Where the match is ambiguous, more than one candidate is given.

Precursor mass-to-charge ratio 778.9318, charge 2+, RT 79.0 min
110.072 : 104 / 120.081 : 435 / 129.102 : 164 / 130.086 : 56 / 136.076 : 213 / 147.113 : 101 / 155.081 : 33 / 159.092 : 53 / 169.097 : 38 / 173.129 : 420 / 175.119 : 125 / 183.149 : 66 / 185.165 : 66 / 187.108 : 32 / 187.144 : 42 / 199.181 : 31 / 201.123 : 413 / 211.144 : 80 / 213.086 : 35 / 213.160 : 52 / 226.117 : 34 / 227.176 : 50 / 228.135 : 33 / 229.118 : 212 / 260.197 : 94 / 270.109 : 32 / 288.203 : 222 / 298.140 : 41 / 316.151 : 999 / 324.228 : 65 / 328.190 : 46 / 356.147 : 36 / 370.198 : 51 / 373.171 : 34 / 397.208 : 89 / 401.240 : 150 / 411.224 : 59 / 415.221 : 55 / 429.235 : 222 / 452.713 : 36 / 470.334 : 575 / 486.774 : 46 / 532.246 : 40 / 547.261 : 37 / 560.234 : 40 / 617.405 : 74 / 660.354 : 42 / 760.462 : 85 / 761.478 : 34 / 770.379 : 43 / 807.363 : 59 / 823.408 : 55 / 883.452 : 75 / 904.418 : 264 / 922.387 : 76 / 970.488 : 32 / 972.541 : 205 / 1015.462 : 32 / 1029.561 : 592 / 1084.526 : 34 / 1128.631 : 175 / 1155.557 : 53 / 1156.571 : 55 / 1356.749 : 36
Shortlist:
1) SIDLVGPEEFPLLK, probability 99%
Modifications: none
Molecular formula: C73H117N15O22
Error: -0.5 ppm
Matched intensity: 71%
Measured neutral mass: 1555.849 Da
Residues the ladder does not order: S1-I2, P7-E9, P11-L12
Fragment assignments: 147.113 y1; 260.197 y2; 470.334 y4; 617.405 y5; 972.541 y8; 486.774 y8^2+; 1029.561 y9; 1128.631 y10; 1356.749 y12; 201.123 b2; 316.151 b3; 429.235 b4; 129.102 y1-H2O; 130.086 y1-NH3; 298.140 b3-H2O; 411.224 b4-H2O; 173.129 a2; 401.240 a4; 155.081 int GP; 183.149 int PL-CO; 185.165 int LV-CO; 199.181 int LL-CO; 211.144 int PL; 213.160 int LV; 227.176 int LL; 229.118 int ID; 324.228 int PLL; 328.190 int DLV; 356.147 int PEE; 120.081 Imm-F

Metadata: The biological material was derived from Maribacter sp. MAR_2009_72. Experimental condition: strain: MAR_2009_72 (DSM 29384); material: cells; medium: HaHa_100V with 0.3 g/L casamino acids; treatment: galactose; dose: 2 g/L; time: harvest at OD600 0.25. The proteins underwent trypsin digestion. Instrument and fragmentation method: Q Exactive HF, HCD.